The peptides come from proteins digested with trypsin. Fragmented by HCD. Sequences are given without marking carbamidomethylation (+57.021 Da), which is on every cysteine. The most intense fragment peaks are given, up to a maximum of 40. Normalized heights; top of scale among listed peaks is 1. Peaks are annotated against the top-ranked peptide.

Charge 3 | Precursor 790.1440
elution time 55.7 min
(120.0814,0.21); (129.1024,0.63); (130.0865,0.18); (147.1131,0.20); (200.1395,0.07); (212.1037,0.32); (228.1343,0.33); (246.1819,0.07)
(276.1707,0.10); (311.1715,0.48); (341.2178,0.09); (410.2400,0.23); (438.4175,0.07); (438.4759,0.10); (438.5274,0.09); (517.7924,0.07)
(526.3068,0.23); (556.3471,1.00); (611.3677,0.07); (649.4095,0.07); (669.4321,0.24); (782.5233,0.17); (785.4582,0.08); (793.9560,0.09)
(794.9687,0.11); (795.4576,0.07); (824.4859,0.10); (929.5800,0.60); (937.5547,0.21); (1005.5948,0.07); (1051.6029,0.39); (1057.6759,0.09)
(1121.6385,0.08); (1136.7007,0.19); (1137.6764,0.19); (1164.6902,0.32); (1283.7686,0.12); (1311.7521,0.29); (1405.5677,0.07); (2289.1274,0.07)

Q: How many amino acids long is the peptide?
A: 20 residues long.

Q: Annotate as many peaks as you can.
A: 147.1131: y1+, 246.1819: y2+, 556.3471: y5+, 669.4321: y6+, 782.5233: y7+, 929.5800: y8+, 1057.6759: y9+, 228.1343: b2+, 341.2178: b3+, 937.5547: b8+, 1051.6029: b9+, 526.3068: b9++, 1164.6902: b10+, 1311.7521: b11+, 793.9560: b13++, 129.1024: y1-H2O+, 130.0865: y1-NH3+, 517.7924: b9-NH3++, 785.4582: b13-NH3++, 200.1395: a2+, 1283.7686: a11+, 212.1037: int(PN), 276.1707: int(FK), 311.1715: int(PNV), 410.2400: int(PNVV), 120.0814: imm F

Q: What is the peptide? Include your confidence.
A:
1. LNLVQRNVNIFKFIIPNVVK [99%]

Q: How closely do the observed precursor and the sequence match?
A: With a calculated m/z of 790.1458, the error comes to -2.2 ppm.

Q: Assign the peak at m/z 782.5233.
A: That's y7+ at m/z 782.5233, in other words the last 7 residues (IIPNVVK), charge 1+.

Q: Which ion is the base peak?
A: At m/z 556.3471: y5+, corresponding to the last 5 residues (PNVVK), charge 1+.

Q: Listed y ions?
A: y1, y2, y5, y6, y7, y8 and y9.